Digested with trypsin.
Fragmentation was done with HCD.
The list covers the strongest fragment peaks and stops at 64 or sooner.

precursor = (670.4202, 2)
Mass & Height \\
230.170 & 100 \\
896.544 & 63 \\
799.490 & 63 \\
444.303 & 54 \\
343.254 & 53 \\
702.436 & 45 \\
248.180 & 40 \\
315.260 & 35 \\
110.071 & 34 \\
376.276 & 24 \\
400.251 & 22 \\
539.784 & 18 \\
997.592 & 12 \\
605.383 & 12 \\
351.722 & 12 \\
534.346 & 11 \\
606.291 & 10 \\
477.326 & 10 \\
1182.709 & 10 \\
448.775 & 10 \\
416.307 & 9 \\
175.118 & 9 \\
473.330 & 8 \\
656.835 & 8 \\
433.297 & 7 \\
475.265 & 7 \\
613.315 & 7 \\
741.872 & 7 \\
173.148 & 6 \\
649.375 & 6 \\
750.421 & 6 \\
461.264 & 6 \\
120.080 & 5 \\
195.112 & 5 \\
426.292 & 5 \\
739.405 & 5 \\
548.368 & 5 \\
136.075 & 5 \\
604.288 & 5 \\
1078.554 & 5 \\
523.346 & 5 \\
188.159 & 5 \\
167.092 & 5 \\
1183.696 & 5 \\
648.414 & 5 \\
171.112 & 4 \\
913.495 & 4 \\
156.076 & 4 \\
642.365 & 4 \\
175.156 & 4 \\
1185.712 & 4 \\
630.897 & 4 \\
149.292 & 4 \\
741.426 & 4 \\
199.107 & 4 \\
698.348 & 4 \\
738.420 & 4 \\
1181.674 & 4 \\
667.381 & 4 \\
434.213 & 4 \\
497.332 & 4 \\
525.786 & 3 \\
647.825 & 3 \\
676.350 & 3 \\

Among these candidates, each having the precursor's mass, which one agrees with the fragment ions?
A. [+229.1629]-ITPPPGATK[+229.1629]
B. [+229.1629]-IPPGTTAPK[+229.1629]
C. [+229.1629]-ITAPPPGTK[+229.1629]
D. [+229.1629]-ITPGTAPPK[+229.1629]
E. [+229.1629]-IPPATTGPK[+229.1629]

A, that is, [+229.1629]-ITPPPGATK[+229.1629]. Looking at matched b and y ions, we get 13 for A, 4 for B, 8 for C, 9 for D and 4 for E.

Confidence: near certain, 99%
Explained peaks: 230.170 = intact tag; 896.544 = y7; 799.490 = y6; 444.303 = b2; 343.254 = b1; 702.436 = y5; 315.260 = a1; 376.276 = y1; 400.251 = y6²⁺; 997.592 = y8; 605.383 = y4; 351.722 = y5²⁺; 477.326 = y2; 448.775 = y7²⁺; 416.307 = a2; 195.112 = internal-PP; 426.292 = b2-H2O; 548.368 = y3; 523.346 = b3-H2O; 171.112 = internal-TP-CO; 199.107 = internal-TP